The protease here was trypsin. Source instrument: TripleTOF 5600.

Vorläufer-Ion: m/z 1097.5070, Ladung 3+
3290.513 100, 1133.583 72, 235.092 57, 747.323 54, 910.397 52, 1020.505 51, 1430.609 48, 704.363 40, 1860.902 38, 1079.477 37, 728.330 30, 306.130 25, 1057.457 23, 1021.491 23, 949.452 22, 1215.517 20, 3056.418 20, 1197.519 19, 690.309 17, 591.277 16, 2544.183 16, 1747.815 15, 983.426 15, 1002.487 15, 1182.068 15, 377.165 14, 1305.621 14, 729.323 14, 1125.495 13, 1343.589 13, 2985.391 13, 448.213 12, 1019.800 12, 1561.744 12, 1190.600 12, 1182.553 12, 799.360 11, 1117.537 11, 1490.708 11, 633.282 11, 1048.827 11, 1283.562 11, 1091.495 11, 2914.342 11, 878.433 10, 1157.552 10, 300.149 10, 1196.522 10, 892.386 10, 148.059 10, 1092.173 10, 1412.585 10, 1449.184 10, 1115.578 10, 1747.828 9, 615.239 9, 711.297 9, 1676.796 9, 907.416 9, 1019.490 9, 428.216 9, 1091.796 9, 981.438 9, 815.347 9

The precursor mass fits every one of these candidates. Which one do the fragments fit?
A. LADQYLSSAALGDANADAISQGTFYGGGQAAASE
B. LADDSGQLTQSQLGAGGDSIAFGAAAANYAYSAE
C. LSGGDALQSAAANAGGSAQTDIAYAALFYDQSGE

Answer A: LADQYLSSAALGDANADAISQGTFYGGGQAAASE.

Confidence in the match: near certain
Peak labels: 148.059 is y1 | 235.092 is y2 | 306.130 is y3 | 377.165 is y4 | 428.216 is b4 | 591.277 is b5 | 633.282 is y7 | 690.309 is y8 | 704.363 is b6 | 729.323 is y9-H2O | 747.323 is y9 | 878.433 is b8 | 892.386 is y10-H2O | 910.397 is y10 | 949.452 is b9 | 1002.487 is b10-H2O | 1020.505 is b10 | 1057.457 is y11 | 1091.495 is precursor-H2O³⁺ | 1115.578 is b11-H2O | 1133.583 is b11 | 1190.600 is b12 | 1197.519 is y13-H2O | 1215.517 is y13 | 1305.621 is b13 | 1343.589 is y14 | 1412.585 is y15-H2O | 1430.609 is y15 | 1490.708 is b15 | 1561.744 is b16 | 1676.796 is b17 | 1747.815 is b18 | 1860.902 is b19 | 2544.183 is b25 | 2914.342 is b30 | 2985.391 is b31 | 3056.418 is b32 | 3290.513 is precursor